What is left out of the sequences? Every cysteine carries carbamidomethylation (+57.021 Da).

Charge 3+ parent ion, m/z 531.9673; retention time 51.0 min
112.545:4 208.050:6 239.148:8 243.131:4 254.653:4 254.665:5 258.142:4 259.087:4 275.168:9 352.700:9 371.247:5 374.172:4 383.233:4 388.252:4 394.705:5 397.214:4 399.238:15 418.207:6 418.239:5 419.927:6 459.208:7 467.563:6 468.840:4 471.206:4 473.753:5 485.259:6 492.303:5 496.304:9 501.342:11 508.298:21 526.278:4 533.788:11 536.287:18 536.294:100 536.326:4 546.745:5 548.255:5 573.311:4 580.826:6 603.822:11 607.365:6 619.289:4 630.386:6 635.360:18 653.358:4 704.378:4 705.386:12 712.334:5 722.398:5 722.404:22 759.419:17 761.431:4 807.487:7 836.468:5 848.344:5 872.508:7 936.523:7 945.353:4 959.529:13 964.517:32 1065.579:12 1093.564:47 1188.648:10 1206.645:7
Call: RLEHVSLEELIQK
Probability: 0.99
Close rivals: none
Mods: none; Calculated mass: 1592.8886 Da; Mass error: -5.3 ppm; Measured neutral mass: 1592.880 Da
Identified fragments:
ion	m/z
b4	536.294
b9	1093.564
b8	964.517
a4	508.298
b5	635.360
y6	759.419
b3	399.238
y8	959.529
y4	501.342
b10++	603.822
b10-H2O	1188.648
b6-H2O++	352.700
y2	275.168
a8	936.523
b10	1206.645
SLEE internal	459.208
y7	872.508
LEEL internal	485.259
y5	630.386
a5	607.365
b6	722.398
b8-H2O++	473.753
b7++	418.239
a3	371.247
y2-NH3	258.142
b6-H2O	704.378
y3	388.252

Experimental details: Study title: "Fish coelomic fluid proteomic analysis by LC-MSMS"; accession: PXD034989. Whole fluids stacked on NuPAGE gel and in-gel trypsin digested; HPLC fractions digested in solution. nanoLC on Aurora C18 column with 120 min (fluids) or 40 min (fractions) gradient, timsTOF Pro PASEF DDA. Digest: trypsin. Measurements were performed with timsTOF Pro as the instrument.